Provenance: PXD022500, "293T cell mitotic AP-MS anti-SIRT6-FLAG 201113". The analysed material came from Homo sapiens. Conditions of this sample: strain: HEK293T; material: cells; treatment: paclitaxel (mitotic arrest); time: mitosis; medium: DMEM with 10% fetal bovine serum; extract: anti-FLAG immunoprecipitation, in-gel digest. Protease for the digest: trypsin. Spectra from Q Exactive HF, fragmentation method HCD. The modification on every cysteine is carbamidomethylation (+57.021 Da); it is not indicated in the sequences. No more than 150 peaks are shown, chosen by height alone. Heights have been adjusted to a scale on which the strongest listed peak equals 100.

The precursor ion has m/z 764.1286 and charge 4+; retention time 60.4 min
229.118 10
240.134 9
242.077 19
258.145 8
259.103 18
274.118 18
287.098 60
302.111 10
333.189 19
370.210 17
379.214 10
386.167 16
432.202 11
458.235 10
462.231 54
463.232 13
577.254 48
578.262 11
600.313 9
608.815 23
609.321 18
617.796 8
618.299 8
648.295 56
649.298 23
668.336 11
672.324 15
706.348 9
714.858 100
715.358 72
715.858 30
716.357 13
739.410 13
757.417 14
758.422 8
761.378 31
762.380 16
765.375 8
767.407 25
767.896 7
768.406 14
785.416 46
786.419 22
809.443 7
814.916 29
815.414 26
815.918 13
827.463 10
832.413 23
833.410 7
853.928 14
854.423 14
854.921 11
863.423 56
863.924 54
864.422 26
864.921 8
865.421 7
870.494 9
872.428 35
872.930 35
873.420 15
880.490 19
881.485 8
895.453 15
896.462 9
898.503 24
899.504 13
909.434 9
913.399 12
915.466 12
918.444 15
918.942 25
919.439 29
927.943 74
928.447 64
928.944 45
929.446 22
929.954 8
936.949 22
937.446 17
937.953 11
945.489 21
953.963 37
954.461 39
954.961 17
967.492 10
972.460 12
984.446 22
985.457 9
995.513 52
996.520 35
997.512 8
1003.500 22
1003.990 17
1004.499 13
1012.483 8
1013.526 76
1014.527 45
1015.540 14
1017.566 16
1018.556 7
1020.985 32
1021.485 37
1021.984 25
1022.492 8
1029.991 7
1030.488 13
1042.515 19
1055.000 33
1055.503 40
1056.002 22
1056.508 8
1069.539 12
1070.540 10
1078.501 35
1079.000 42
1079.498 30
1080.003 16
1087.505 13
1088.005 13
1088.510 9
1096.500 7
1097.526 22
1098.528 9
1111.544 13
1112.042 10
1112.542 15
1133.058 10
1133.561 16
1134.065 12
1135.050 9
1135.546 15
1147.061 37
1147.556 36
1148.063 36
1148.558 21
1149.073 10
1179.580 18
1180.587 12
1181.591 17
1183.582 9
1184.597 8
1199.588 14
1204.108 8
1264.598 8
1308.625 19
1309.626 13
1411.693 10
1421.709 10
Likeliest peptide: no confident match
Observed mass: 3052.485 Da